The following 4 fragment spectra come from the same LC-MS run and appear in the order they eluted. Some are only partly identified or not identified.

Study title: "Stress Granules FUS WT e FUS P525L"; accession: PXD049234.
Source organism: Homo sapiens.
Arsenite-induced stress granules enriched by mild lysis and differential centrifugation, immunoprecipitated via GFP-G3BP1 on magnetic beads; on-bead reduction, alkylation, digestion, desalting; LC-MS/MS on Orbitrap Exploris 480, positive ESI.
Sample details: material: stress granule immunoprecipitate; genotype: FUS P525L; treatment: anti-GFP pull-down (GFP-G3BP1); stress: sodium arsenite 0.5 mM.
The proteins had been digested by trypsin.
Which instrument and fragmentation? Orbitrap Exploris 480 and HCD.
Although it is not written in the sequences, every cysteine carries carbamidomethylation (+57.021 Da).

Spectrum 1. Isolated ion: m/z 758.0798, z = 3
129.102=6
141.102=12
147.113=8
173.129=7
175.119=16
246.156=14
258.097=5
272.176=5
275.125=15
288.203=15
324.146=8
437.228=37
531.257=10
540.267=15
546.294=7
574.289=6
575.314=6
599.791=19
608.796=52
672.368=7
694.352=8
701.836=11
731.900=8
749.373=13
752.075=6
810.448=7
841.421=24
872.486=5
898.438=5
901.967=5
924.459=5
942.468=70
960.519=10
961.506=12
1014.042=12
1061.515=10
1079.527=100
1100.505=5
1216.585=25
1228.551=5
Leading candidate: LLSRPQDALEGVVLSPSLEAR and a sodium ion in place of a proton (+21.982 Da), position not fixed by the fragments
Certainty: low
Runners-up: none found
Peak annotations: 175.119 -> y1 | 246.156 -> y2 | 575.314 -> y11++ | 694.352 -> y6 | 731.900 -> y14++ | 752.075 -> precursor-H2O+++ | 810.448 -> b7 | 901.967 -> y17++ | 1014.042 -> b19++

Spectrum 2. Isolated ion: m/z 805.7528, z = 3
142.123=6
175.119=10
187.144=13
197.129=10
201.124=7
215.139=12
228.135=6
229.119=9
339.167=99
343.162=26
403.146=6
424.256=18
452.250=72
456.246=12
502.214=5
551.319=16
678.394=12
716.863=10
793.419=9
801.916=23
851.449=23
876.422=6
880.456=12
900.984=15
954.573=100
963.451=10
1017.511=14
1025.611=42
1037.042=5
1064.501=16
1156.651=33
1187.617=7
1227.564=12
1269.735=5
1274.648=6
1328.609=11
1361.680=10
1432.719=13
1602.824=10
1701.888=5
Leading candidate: ITEGDVVVGIASSGLHSN[Deamidated]GFSLVR
Certainty: very high
Runners-up: none found
PTMs: deamidation on N18
Mass error: -3.1 ppm
Cleavages seen: 13 of 23
Order not fixed by the main ion series: I1-T2, E3-V6, G9-I10, G14-L15, G19-V23
Peak annotations: 175.119 -> y1 | 187.144 -> a2 | 197.129 -> b2-H2O | 215.139 -> b2 | 403.146 -> int(TEGD) | 678.394 -> y6 | 716.863 -> y14++ | 793.419 -> y7 | 801.916 -> y16++ | 851.449 -> y17++ | 880.456 -> y8 | 900.984 -> y18++ | 1017.511 -> y9 | 1187.617 -> y11 | 1274.648 -> y12 | 1361.680 -> y13 | 1432.719 -> y14 | 1602.824 -> y16 | 1701.888 -> y17

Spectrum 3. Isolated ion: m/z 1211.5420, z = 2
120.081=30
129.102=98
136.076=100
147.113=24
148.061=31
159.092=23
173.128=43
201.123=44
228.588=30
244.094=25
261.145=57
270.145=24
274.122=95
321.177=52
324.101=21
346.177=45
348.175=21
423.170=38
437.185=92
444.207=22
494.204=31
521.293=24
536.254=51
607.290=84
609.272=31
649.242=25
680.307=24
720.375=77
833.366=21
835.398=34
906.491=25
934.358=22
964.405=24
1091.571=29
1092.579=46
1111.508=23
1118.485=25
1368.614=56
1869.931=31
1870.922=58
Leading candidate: LCYVALDFEQEMATAASSSSLE
Certainty: very high
Runners-up: none found
PTMs: only the fixed ones
Mass error: -0.9 ppm
Cleavages seen: 13 of 21
Order not fixed by the main ion series: L1-C2, F8-E9, Q10-E11, M12-A15
Peak annotations: 120.081 -> immonium F | 136.076 -> immonium Y | 148.061 -> y1 | 173.128 -> int(SL-CO) | 201.123 -> int(SL) | 261.145 -> y2 | 274.122 -> b2 | 324.101 -> int(CY) | 348.175 -> y3 | 423.170 -> int(CYV) | 437.185 -> b3 | 494.204 -> int(CYVA) | 536.254 -> b4 | 607.290 -> b5 | 609.272 -> y6 | 680.307 -> y7 | 720.375 -> b6 | 835.398 -> b7 | 1111.508 -> b9 | 1368.614 -> b11

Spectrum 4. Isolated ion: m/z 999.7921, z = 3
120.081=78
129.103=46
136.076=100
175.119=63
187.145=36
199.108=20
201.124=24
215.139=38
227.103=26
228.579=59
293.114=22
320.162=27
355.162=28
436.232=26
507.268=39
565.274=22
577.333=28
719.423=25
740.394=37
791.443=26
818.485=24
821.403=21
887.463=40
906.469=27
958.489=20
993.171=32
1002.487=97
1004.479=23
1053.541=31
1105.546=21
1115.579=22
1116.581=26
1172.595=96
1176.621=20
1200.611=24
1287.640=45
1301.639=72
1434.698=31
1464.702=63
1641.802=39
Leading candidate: EYGSTSSIDVQGMPEQSFFDILNEFR as its M+1 isotope
Certainty: high
Runners-up: none found
PTMs: none
Cleavages seen: 9 of 25
Order not fixed by the main ion series: E1-Y2, G3-M13, P14-Q16, N23-F25
Peak annotations: 120.081 -> immonium F | 136.076 -> immonium Y | 175.119 -> y1 | 293.114 -> b2 | 355.162 -> int(PEQ) | 565.274 -> y4 | 791.443 -> y6 | 821.403 -> y13++ | 906.469 -> y7 | 1053.541 -> y8 | 1200.611 -> y9 | 1287.640 -> y10 | 1641.802 -> y13